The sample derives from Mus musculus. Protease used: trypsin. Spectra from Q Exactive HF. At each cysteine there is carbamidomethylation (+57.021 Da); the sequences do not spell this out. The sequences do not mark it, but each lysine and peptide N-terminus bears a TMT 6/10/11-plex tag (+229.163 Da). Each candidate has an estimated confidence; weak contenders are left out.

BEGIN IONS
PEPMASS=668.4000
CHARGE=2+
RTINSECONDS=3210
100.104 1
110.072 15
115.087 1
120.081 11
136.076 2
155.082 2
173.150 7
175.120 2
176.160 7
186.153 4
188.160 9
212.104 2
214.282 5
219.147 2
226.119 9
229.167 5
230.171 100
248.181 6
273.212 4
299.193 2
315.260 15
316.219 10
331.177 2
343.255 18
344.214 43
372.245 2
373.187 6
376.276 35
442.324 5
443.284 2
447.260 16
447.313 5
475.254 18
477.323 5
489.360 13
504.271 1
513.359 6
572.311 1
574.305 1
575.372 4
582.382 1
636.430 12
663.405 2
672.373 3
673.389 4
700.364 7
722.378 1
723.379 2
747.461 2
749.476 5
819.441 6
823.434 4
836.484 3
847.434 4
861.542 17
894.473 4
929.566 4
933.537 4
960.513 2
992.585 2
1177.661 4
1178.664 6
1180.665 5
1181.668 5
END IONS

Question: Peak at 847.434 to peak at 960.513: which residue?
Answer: For a gap of 113.079, the match is leucine or isoleucine (L/I), with residue mass 113.084.

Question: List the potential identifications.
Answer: NMPQFLK, 95%

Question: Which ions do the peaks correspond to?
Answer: 230.171 intact tag | 344.214 b1 | 376.276 y1 | 475.254 b2 | 861.542 y5 | 447.260 a2 | 489.360 y2 | 636.430 y3 | 120.081 Imm-F | 316.219 a1 | 700.364 b4 | 373.187 PQF internal | 819.441 a5 | 847.434 b5 | 672.373 a4 | 992.585 y6 | 960.513 b6 | 747.461 y4-NH3 | 572.311 b3

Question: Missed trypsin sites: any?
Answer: No site was missed.

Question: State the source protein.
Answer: Leiomodin-3 (Lmod3, E9QA62), residues 114 to 120.